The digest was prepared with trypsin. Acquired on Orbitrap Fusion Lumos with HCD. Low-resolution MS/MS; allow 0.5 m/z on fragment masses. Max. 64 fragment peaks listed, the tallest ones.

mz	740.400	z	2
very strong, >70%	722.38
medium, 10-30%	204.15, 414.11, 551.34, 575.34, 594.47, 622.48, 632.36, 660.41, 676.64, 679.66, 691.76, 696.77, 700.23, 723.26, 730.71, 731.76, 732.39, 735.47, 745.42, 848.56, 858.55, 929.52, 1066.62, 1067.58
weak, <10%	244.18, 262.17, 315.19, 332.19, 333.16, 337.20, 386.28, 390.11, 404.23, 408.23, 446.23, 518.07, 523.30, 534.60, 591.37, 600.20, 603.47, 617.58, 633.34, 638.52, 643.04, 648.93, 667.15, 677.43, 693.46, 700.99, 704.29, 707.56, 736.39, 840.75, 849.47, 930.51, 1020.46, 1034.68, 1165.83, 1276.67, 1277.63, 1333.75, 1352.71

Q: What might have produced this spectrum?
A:
1) KGEVHAILGENGAGK 99%

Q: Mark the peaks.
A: 204.15 y2, 332.19 y4, 386.28 a4, 446.23 y5, 523.30 a5, 551.34 b5, 575.34 y6, 594.47 a6 or b12-H2O++, 603.47 b12++, 622.48 b6, 632.36 y7, 633.34 y7 M+1, 676.64 y14++, 707.56 a7, 731.76 p-H2O++, 735.47 b7, 736.39 b7 M+1, 745.42 y8, 848.56 b8, 858.55 y9, 929.52 y10, 930.51 y10 M+1, 1034.68 b10, 1066.62 y11, 1067.58 y11 M+1, 1276.67 b13

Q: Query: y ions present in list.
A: y2, y4, y5, y6, y7, y8, y9, y10, y11 and y14.

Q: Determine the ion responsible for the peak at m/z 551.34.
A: The signal at m/z 551.34 is annotated b5: the first 5 residues (KGEVH), charge 1+.